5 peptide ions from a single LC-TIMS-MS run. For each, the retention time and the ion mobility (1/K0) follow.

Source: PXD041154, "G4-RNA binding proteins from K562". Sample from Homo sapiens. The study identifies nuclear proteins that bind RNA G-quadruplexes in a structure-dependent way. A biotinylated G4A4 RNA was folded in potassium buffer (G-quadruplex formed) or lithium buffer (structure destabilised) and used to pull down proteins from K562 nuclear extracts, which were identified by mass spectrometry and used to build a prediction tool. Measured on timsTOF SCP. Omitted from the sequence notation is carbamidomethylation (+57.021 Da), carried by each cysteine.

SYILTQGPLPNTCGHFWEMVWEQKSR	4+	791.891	38.0	0.973
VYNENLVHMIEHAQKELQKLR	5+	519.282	35.8	0.787
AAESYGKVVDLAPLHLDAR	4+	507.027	27.6	0.852
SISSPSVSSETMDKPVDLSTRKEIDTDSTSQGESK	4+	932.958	19.2	1.068
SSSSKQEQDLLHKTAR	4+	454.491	11.1	0.737